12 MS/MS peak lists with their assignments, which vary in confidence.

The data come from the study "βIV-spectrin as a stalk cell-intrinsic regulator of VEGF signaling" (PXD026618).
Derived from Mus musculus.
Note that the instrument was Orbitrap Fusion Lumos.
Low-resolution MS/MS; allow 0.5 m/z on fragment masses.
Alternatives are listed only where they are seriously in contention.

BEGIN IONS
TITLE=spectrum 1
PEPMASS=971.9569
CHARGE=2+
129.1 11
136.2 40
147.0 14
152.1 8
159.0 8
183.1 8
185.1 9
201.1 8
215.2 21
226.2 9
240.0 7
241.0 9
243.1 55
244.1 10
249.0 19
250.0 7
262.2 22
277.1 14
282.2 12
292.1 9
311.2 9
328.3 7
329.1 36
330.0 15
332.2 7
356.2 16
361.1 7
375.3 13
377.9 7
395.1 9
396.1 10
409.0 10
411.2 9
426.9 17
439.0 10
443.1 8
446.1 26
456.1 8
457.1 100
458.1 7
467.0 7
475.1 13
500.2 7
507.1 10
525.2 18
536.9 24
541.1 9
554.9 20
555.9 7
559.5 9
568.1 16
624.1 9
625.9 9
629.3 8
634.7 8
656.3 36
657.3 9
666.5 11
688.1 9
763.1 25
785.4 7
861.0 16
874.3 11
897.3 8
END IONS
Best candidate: LEIYQS(+79.97)SQEEPIALDK, probability 0.50 / LEIYQSS(+79.97)QEEPIALDK, probability 0.50
Localization is not certain.
Source protein: Nucleolar protein 4-like (Nol4l, Q6DIB4)
Residues: 348-363
Peak annotations, assuming the first:
m/z 129.1: y1-H2O
m/z 136.2: imm Y
m/z 147.0: y1
m/z 215.2: a2
m/z 243.1: b2
m/z 262.2: y2
m/z 328.3: a3
m/z 356.2: b3
m/z 375.3: y3
m/z 446.1: y4
m/z 629.3: b5-H2O
m/z 656.3: y6
m/z 657.3: y6 13C
m/z 785.4: y7

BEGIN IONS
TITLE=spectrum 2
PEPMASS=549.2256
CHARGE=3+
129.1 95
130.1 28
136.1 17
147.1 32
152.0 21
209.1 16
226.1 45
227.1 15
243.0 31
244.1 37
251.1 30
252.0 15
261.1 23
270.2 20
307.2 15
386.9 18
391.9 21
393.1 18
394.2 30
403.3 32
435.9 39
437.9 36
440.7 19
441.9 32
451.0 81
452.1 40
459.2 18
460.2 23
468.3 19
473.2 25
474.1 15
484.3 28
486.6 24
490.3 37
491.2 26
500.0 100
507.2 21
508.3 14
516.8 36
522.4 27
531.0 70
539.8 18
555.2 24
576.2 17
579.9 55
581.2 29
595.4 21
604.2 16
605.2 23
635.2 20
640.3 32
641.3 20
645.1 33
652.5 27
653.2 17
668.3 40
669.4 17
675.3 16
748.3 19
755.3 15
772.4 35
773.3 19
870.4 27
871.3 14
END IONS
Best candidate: RLS(+79.97)ESLHS(+79.97)ADENK, probability 0.95
Precursor mass error: +0.2 ppm
Source protein: Biorientation of chromosomes in cell division protein 1-like 1 (Bod1l, E9Q6J5)
Residues: 630-642
Order taken from the database: R1-L2, E4-S5, H7-S8, A9-E11
Peak annotations:
m/z 129.1: a1 or y1-H2O
m/z 147.1: y1
m/z 261.1: y2
m/z 270.2: b2
m/z 391.9: y7-H3PO4++
m/z 403.3: b7-H3PO4++
m/z 440.7: y7++
m/z 468.3: b4-H3PO4
m/z 486.6: b8-H3PO4++
m/z 516.8: prec-H3PO4+++
m/z 522.4: b9-H3PO4++
m/z 555.2: b5-H3PO4
m/z 576.2: y5
m/z 579.9: b10-H3PO4++
m/z 605.2: y10++
m/z 635.2: b5-H2O
m/z 653.2: b5
m/z 668.3: b6-H3PO4
m/z 669.4: b6-H3PO4 13C

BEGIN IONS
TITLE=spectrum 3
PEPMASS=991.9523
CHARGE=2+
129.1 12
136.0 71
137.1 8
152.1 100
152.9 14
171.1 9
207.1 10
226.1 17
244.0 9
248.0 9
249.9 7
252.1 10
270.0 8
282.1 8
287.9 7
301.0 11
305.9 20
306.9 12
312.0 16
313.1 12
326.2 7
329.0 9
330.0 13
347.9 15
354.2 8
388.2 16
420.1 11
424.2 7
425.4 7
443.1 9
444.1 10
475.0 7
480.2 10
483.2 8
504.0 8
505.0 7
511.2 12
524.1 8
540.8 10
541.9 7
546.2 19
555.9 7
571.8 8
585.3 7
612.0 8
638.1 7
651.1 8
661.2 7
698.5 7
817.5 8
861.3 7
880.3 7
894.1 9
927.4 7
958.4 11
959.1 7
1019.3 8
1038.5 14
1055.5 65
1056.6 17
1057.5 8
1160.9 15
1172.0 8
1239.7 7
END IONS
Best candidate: LSSVSGS(+79.97)TEPPSLDGTSGPK, probability 0.35 / LSSVS(+79.97)GSTEPPSLDGTSGPK, probability 0.30 / LSS(+79.97)VSGSTEPPSLDGTSGPK, probability 0.15 / LSSVSGST(+79.97)EPPSLDGTSGPK, probability 0.10
Localization is not certain.
Source protein: Caskin-2 (Caskin2, Q8VHK1)
Residues: 873-892
Peak annotations, assuming the first:
m/z 129.1: y1-H2O
m/z 226.1: y2-H2O
m/z 244.0: y2
m/z 270.0: b3-H2O
m/z 287.9: b3
m/z 301.0: y3
m/z 388.2: y4
m/z 546.2: y6
m/z 661.2: y7
m/z 861.3: y9
m/z 927.4: b10-H3PO4
m/z 958.4: y10
m/z 1055.5: y11
m/z 1056.6: y11 13C

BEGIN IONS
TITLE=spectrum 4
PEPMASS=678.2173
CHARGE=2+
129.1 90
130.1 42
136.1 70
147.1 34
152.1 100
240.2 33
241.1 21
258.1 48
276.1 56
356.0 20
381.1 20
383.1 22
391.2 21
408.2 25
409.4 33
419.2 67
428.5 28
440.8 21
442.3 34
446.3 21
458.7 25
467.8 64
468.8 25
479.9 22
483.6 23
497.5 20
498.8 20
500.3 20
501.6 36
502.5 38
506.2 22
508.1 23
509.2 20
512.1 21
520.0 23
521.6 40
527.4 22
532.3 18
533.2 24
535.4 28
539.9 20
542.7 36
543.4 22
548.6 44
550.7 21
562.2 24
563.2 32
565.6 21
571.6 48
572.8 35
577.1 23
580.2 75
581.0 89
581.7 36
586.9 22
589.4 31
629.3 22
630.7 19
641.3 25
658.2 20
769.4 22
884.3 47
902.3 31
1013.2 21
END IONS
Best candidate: KEEDS(+79.97)S(+79.97)EDEK, probability 0.99
Precursor mass error: -1.0 ppm
Source protein: Transcriptional regulator ATRX (Atrx, Q61687)
Residues: 824-833
Order taken from the database: K1-E2, E3-S6
Peak annotations:
m/z 129.1: y1-H2O
m/z 147.1: y1
m/z 258.1: b2
m/z 276.1: y2
m/z 391.2: y3
m/z 520.0: y4
m/z 589.4: y5-H3PO4
m/z 629.3: prec-H3PO4++

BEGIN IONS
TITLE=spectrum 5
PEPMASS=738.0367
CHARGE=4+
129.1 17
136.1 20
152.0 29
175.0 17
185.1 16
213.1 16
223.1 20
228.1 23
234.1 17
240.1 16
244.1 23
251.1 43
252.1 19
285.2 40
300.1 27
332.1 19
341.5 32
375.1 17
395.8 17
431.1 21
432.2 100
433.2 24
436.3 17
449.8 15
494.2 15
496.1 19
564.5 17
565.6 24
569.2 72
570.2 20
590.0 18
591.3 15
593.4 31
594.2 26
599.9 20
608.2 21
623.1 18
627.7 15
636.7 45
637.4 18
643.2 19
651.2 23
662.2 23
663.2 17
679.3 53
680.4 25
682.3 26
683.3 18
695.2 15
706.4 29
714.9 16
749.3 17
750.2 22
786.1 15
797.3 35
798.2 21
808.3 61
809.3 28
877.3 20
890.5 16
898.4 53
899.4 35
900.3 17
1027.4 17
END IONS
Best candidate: LHNENAEMDSDS(+79.97)S(+79.97)SSGTETDLHGSLR, probability 0.35 / LHNENAEMDS(+79.97)DSS(+79.97)SSGTETDLHGSLR, probability 0.20 / LHNENAEMDSDS(+79.97)SS(+79.97)SGTETDLHGSLR, probability 0.10 / LHNENAEMDSDS(+79.97)SSS(+79.97)GTETDLHGSLR, probability 0.10
Localization is not certain.
Peak annotations, assuming the first:
m/z 175.0: y1
m/z 223.1: a2
m/z 251.1: b2
m/z 285.2: y5++
m/z 375.1: y3
m/z 432.2: y4
m/z 433.2: y4 13C
m/z 449.8: y8++
m/z 494.2: b4
m/z 569.2: y5
m/z 570.2: y5 13C
m/z 593.4: y11++
m/z 608.2: b5
m/z 636.7: y12++
m/z 651.2: a6
m/z 662.2: b6-NH3
m/z 679.3: b6
m/z 682.3: y6
m/z 714.9: y14-H3PO4++ or y19+++
m/z 797.3: y7
m/z 798.2: y7 13C
m/z 808.3: b7
m/z 809.3: b7 13C
m/z 898.4: y8
m/z 899.4: y8 13C
m/z 1027.4: y9

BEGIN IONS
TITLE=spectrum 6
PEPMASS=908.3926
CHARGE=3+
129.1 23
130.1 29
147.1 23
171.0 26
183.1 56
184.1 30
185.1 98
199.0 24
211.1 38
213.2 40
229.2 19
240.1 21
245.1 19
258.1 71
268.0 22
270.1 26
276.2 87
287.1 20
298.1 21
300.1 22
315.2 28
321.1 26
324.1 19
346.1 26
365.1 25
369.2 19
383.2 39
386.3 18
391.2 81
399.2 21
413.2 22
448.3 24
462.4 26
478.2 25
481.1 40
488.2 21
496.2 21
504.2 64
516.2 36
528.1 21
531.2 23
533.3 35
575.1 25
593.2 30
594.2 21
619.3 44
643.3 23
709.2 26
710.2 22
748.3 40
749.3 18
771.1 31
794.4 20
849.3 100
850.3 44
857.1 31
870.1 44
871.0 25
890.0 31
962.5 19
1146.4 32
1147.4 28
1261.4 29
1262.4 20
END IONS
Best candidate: LVGSGFPLPTS(+79.97)DLDDS(+79.97)LTEDIDEK, probability 0.40 / LVGSGFPLPT(+79.97)SDLDDS(+79.97)LTEDIDEK, probability 0.30 / LVGS(+79.97)GFPLPTSDLDDS(+79.97)LTEDIDEK, probability 0.20 / LVGSGFPLPT(+79.97)S(+79.97)DLDDSLTEDIDEK, probability 0.05
Localization is not certain.
Source protein: Myb/SANT-like DNA-binding domain-containing protein 4 (Msantd4, Q91YU3)
Residues: 91-114
Peak annotations, assuming the first:
m/z 129.1: y1-H2O
m/z 130.1: y1-NH3
m/z 147.1: y1
m/z 185.1: a2
m/z 213.2: b2
m/z 270.1: b3
m/z 276.2: y2
m/z 391.2: y3
m/z 504.2: y4
m/z 516.2: y9-H3PO4++
m/z 619.3: y5
m/z 748.3: y6
m/z 749.3: y6 13C
m/z 794.4: y13++
m/z 849.3: y7
m/z 850.3: y7 13C
m/z 962.5: y8
m/z 1146.4: y10-H3PO4 or y19-H2O++

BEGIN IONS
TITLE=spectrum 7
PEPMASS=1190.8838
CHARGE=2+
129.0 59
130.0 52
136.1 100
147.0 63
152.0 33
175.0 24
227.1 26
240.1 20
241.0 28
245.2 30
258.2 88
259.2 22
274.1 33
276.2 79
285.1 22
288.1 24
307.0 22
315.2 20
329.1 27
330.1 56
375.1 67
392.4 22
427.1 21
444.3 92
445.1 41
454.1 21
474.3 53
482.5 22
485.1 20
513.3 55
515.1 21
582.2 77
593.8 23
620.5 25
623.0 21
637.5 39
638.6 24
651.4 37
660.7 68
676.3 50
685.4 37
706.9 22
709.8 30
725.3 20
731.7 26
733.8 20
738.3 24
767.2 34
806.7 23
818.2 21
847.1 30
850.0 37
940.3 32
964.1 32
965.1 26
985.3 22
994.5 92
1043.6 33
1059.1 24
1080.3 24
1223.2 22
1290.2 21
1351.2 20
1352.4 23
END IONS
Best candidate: no confident match

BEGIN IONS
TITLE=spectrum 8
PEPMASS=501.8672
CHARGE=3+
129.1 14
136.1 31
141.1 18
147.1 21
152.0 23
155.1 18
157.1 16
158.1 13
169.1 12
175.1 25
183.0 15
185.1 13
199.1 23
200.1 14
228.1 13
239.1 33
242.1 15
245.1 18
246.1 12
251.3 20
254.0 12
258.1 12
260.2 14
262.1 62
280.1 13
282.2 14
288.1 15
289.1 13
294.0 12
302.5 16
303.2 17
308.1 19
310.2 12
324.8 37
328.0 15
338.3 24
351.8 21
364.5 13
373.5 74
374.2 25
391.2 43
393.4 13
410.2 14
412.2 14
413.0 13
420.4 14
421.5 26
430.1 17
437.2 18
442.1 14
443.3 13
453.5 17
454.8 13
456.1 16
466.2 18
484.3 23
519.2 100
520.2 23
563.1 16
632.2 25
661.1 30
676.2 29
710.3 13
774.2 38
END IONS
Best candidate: THS(+79.97)EGS(+79.97)LLQESR, probability 0.90 / T(+79.97)HSEGS(+79.97)LLQESR, probability 0.10
Localization is not certain.
Precursor mass error: -0.4 ppm
Source protein: Regulator of G-protein signaling 3 (Rgs3, Q9DC04)
Residues: 710-721
Order taken from the database: T1-H2, S3-S6
Peak annotations, assuming the first:
m/z 157.1: y1-H2O
m/z 175.1: y1
m/z 239.1: b2
m/z 245.1: y2-NH3
m/z 262.1: y2
m/z 308.1: b3-H3PO4
m/z 373.5: y6++
m/z 391.2: y3
m/z 519.2: y4
m/z 520.2: y4 13C
m/z 632.2: y5
m/z 661.1: b6-H3PO4
m/z 774.2: b7-H3PO4

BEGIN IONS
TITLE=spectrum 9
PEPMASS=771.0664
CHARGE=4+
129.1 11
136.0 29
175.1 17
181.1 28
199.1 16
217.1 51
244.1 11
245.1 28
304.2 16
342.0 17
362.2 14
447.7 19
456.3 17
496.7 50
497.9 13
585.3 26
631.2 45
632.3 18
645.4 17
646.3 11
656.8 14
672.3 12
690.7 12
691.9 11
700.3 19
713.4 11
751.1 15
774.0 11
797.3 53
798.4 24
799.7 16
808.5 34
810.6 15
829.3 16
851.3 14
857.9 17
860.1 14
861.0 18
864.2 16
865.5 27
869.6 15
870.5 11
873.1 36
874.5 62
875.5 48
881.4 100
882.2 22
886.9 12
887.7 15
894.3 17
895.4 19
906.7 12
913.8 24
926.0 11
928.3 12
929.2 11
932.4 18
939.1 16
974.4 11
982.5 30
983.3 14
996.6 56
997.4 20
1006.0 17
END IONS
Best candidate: DEPSRDEPS(+79.97)QEAERAPSQPPS(+79.97)PTEER, probability 0.80 / DEPSRDEPSQEAERAPS(+79.97)QPPS(+79.97)PTEER, probability 0.15
Localization is not certain.
Source protein: Gem-associated protein 5 (Gemin5, Q8BX17)
Residues: 1394-1419
Peak annotations, assuming the first:
m/z 175.1: y1
m/z 217.1: a2
m/z 245.1: b2
m/z 304.2: y2
m/z 496.7: y8++
m/z 585.3: b5
m/z 631.2: y5
m/z 632.3: y5 13C
m/z 672.3: a6
m/z 700.3: b6
m/z 797.3: y7-H3PO4
m/z 829.3: b7
m/z 895.4: y7
m/z 932.4: b17-H3PO4++
m/z 974.4: y8-H2O
m/z 996.6: b18-H3PO4++

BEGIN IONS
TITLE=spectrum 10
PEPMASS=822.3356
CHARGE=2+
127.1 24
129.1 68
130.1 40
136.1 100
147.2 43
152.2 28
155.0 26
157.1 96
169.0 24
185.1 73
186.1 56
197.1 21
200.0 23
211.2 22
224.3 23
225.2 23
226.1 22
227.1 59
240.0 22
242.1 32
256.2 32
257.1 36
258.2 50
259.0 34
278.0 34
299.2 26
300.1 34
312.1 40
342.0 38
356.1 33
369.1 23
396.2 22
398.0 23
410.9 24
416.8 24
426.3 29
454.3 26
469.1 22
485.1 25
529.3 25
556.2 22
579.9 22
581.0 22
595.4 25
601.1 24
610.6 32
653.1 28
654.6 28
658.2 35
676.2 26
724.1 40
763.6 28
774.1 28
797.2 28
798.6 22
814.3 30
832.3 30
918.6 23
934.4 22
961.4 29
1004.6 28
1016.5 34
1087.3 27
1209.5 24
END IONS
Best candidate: no reliable match

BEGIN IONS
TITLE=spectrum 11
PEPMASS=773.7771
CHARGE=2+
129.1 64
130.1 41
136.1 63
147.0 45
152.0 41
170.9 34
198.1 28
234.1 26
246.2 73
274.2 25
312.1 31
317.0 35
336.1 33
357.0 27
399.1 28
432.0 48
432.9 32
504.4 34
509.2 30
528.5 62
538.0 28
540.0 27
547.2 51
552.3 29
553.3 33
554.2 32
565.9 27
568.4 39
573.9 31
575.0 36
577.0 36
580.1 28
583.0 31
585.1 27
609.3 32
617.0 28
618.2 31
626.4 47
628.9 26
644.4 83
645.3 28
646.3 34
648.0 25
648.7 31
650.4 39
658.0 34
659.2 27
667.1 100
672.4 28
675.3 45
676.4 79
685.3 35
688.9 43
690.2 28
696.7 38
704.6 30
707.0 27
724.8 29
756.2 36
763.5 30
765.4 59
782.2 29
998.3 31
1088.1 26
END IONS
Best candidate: QSHSES(+79.97)S(+79.97)PDGEVK, probability 0.80 / QSHS(+79.97)ESS(+79.97)PDGEVK, probability 0.15
Localization is not certain.
Source protein: Serine/arginine repetitive matrix protein 2 (Srrm2, Q8BTI8)
Residues: 845-857
Peak annotations, assuming the first:
m/z 147.0: y1
m/z 198.1: b2-H2O
m/z 246.2: y2
m/z 336.1: b3-NH3
m/z 509.2: b9-H3PO4++
m/z 547.2: y5
m/z 552.3: b5-NH3
m/z 644.4: y6
m/z 645.3: y6 13C
m/z 724.8: prec-H3PO4++

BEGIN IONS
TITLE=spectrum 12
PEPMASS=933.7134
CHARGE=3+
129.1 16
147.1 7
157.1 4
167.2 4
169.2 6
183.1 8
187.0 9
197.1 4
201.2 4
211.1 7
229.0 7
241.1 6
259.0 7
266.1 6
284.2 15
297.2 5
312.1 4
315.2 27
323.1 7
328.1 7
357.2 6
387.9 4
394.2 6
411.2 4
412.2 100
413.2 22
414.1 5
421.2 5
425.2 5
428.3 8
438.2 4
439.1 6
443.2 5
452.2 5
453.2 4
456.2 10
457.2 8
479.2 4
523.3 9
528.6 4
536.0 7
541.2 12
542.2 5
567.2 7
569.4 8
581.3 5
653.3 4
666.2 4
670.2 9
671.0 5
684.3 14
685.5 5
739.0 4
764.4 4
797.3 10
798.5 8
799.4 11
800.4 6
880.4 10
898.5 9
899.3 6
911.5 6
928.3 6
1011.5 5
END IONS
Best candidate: KVEVIDLTIDS(+79.97)S(+79.97)S(+79.97)DEEEEEPPAK, probability 0.85 / KVEVIDLT(+79.97)IDS(+79.97)SS(+79.97)DEEEEEPPAK, probability 0.05
Localization is not certain.
Precursor mass error: +2.5 ppm
Source protein: E3 SUMO-protein ligase PIAS1 (Pias1, O88907)
Residues: 456-478
Order taken from the database: K1-E3, I9-E15, P21-A22
Peak annotations, assuming the first:
m/z 129.1: y1-H2O
m/z 147.1: y1
m/z 211.1: b2-NH3
m/z 297.2: y3-H2O
m/z 315.2: y3
m/z 357.2: b3
m/z 394.2: y4-H2O
m/z 412.2: y4
m/z 413.2: y4 13C
m/z 438.2: b4-H2O
m/z 456.2: b4
m/z 523.3: y5-H2O
m/z 541.2: y5
m/z 542.2: y5 13C
m/z 569.4: b5
m/z 653.3: y6-NH3
m/z 670.2: y6 or y11++
m/z 684.3: b6
m/z 685.5: b6 13C
m/z 797.3: b7
m/z 799.4: y7
m/z 800.4: y7 13C
m/z 880.4: b8-H2O
m/z 898.5: b8
m/z 928.3: y8